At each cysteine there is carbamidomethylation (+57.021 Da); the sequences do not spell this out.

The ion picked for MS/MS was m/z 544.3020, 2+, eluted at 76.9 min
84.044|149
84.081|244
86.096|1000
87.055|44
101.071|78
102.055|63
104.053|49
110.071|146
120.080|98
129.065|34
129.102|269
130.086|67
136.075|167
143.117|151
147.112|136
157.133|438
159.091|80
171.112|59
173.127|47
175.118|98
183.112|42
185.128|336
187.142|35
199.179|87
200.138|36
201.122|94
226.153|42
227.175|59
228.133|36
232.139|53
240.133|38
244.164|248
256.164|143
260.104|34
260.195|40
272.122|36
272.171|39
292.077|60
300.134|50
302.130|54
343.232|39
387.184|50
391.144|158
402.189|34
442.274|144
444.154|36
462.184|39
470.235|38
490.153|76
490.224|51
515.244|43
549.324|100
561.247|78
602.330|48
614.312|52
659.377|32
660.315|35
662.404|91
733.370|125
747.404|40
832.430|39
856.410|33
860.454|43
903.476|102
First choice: ALAVMCVVPK (confidence 0.99)
Molecular formula: C48H86N12O12S2
Calculated monoisotopic mass: 1086.5930 Da
Error: -3.2 ppm
Explained intensity: 59%
Backbone bonds with an ion: 7 of 9
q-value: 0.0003
Measured neutral mass: 1086.589 Da
Order taken from the database: A1-L2, C6-V7
Interpreted peaks: K-17 immonium (84.081); L/I immonium (86.096); M immonium (104.053); y1-18 (129.102); y1-17 (130.086); internal AV-28 (143.117); y1 (147.112); a2 (157.133); internal AV (171.112); b2 (185.128); y2-18 (226.153); y2 (244.164); b3 (256.164); internal CV (260.104); internal MC (292.077); y3 (343.232); internal VMC (391.144); internal AVMC (462.184); y5 (602.330); y6 (733.370); y7 (832.430); y8 (903.476)

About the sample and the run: The biological material was derived from Mytilus edulis. The sample: material: digestive gland mitochondria; extract: phosphoprotein enrichment; treatment: hypoxia-reoxygenation (10 min anoxia, 15 min reoxygenation). Cleavage enzyme: trypsin. Spectra from Q Exactive.